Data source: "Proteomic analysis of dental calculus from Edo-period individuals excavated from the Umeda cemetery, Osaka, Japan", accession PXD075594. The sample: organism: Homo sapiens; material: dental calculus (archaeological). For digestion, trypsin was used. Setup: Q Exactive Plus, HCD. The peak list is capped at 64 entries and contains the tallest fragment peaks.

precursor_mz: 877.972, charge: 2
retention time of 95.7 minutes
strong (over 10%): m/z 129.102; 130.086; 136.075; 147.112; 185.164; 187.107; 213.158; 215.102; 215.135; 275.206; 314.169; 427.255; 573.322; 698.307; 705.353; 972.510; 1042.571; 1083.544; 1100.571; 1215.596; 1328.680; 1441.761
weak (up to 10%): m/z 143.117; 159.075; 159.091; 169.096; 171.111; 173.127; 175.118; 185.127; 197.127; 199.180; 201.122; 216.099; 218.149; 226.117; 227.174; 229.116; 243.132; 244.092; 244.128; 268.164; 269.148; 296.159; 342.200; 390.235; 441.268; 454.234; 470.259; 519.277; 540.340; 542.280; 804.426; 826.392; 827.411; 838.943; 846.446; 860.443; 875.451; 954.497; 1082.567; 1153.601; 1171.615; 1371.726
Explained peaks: y1 +K at 147.11, y2 +K at 275.21, y3 +D at 390.24, y4 +E at 519.28, y5 +W at 705.35, y6 +V at 804.43, y7 +A at 875.45, y8 +P at 972.51, y9 +Q at 1100.57, y10 +D at 1215.60, y11 +L at 1328.68, y12 +L at 1441.76, b2 +DV at 215.10, b3 +V at 314.17, b4 +L at 427.26, b5 +L at 540.34, y1-H2O at 129.10, y1-NH3 at 130.09, y8-H2O at 954.50, y9-H2O at 1082.57, y9-NH3 at 1083.54, y9-NH3 2+ at 542.28, b3-H2O at 296.16, a2 at 187.11, internal-AV-CO at 143.12, internal-PA at 169.10, internal-AV at 171.11, internal-VL-CO at 185.16, internal-LL-CO at 199.18, internal-LD-CO at 201.12, internal-VL at 213.16, internal-QP at 226.12, internal-LL at 227.17, internal-LD at 229.12, internal-DQ at 244.09, internal-DK at 244.13, internal-PAV at 268.16, internal-LLD at 342.20, internal-VLLD at 441.27, internal-LLDQ at 470.26, internal-PAVWED at 698.31, imm(W) at 159.09
Candidate: DVVLLDQPAVWEDKK
How sure: 99%
Competing matches: none
Explained intensity: 78%; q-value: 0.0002; Precursor neutral mass: 1753.929 Da; Order taken from the database: D1-V2